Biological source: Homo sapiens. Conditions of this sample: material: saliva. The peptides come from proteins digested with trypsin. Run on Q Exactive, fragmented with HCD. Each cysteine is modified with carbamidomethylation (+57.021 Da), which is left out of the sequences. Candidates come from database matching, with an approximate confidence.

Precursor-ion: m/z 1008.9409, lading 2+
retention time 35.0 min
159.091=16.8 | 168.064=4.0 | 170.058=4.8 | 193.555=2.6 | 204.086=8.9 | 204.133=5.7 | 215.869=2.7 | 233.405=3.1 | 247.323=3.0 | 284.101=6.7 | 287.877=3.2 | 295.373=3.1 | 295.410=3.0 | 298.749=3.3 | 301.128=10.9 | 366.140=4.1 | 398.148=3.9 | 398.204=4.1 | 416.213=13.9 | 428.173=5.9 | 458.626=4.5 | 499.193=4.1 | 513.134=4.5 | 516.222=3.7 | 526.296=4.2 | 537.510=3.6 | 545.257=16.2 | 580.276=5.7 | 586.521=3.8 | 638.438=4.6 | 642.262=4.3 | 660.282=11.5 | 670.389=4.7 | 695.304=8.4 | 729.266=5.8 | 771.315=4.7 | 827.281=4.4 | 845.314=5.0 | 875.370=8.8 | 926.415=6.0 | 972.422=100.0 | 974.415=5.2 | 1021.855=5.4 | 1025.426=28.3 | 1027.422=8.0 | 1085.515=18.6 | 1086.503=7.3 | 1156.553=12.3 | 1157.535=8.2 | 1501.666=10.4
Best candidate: WNNTGCQALPSQDEGPS(fo)K
Est. probability: 0.85
Not ruled out: none of these 0.15
Elemental formula: C83H125N25O32S | Calculated mass: 2015.8643 Da | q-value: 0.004 | From protein: Polymeric immunoglobulin receptor (PIGR, P01833) | Taxon: Homo sapiens
Annotated peaks: 159.091 [Imm-W], 284.101 [b2-NH3], 301.128 [b2], 398.148 [b3-NH3], 398.204 [y4-H2O], 416.213 [y4], 499.193 [b4-NH3], 516.222 [b4], 545.257 [y5], 642.262 [y6-H2O], 660.282 [y6], 771.315 [y7-NH3], 875.370 [y8], 972.422 [y9], 1027.422 [b9-H2O], 1085.515 [y10], 1156.553 [y11], 1501.666 [y14]